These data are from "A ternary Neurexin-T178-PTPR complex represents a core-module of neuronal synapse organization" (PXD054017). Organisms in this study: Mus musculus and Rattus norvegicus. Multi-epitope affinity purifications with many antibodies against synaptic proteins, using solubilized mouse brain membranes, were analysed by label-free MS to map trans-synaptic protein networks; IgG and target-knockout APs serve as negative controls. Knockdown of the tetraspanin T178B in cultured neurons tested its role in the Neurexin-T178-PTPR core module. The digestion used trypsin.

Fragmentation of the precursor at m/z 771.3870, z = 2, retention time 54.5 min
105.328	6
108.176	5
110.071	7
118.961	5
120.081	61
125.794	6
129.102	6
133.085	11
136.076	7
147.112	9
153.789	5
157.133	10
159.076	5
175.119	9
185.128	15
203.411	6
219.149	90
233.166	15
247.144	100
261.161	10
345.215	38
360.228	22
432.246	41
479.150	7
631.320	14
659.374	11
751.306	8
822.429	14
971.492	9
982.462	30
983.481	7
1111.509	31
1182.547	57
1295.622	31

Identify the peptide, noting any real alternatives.
1) VFLAEC(cam)YNLSPTK, probability 99%

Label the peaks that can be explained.
147.112	y1
345.215	y3
432.246	y4
659.374	y6
822.429	y7
982.462	y8
1111.509	y9
1182.547	y10
1295.622	y11
247.144	b2
360.228	b3
129.102	y1-H2O
219.149	a2
157.133	int. LA-CO
185.128	int. LA
233.166	int. FL-CO
261.161	int. FL
120.081	F immonium
136.076	Y immonium

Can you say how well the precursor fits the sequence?
Computed m/z 771.3871, giving -0.1 ppm error.